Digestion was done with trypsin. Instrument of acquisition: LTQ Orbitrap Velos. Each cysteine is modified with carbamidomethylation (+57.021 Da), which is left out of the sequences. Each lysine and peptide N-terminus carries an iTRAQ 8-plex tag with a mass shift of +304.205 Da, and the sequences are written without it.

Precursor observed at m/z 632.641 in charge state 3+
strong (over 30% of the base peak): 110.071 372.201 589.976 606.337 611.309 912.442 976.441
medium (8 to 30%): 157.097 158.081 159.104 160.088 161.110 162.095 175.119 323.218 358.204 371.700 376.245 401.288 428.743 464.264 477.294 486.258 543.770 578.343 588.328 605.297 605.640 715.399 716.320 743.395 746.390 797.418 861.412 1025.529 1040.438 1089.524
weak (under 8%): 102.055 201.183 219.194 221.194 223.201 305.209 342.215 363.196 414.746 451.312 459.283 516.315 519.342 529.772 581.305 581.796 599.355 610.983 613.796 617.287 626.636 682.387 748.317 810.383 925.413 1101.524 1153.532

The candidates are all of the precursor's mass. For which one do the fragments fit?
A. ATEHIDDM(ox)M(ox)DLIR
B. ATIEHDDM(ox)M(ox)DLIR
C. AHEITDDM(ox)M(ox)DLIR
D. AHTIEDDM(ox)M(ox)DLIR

Choice A (ATEHIDDM(ox)M(ox)DLIR).

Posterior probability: 0.99
Assigned peaks: 102.055 [Imm-E]; 110.071 [Imm-H]; 175.119 [y1]; 305.209 [whole tag]; 363.196 [b4-H2O++]; 372.201 [b4++]; 376.245 [b1]; 401.288 [y3]; 428.743 [b5++]; 459.283 [b2-H2O]; 477.294 [b2]; 486.258 [b6++]; 516.315 [y4]; 543.770 [b7++]; 578.343 [a3]; 588.328 [b3-H2O]; 606.337 [b3]; 611.309 [p-CH4SO+++]; 617.287 [b8++]; 626.636 [p-H2O+++]; 715.399 [a4]; 743.395 [b4]; 748.317 [b10++]; 810.383 [y6]; 861.412 [b12++]; 925.413 [y7]; 976.441 [y8-CH4SO]; 1040.438 [y8]; 1089.524 [y9-CH4SO]; 1153.532 [y9]